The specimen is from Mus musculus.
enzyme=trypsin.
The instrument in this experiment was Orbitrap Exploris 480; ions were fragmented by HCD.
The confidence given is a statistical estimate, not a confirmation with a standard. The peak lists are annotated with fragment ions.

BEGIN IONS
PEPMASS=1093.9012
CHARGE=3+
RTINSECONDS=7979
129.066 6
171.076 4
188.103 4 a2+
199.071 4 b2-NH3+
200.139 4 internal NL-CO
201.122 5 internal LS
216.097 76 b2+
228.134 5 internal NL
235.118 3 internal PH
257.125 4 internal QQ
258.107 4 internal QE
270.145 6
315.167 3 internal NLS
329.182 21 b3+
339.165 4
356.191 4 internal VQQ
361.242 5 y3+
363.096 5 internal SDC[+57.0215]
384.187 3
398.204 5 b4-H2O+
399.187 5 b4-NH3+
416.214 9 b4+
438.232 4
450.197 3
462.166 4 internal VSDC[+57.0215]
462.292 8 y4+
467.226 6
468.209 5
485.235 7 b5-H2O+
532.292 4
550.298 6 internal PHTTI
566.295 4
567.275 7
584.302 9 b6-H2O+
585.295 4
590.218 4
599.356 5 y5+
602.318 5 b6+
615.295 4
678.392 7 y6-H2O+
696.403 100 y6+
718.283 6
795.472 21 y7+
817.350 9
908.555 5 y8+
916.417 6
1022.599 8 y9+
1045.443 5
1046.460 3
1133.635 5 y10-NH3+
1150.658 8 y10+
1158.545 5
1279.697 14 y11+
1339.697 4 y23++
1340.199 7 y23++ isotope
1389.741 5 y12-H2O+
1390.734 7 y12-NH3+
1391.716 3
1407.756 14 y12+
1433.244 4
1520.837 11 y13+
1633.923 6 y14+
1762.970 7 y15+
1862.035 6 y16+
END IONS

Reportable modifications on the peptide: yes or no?
The answer is yes: carbamidomethylation on C9.

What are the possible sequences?
TNLSSVSDC[+57.0215]VQQVVELLQEQNIVPHTTIK
Match confidence: 99%
Could also be: -

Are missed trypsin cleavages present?
It has none.

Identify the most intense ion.
The annotation at m/z 696.403 is y6+, which stands for the last 6 residues (PHTTIK), charge 1+.

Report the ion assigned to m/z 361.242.
The peak at m/z 361.242 comes from y3+, that is, the last 3 residues (TIK), charge 1+.

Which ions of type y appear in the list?
y3, y4, y5, y6, y7, y8, y9, y10, y11, y12, y13, y14, y15, y16 and y23.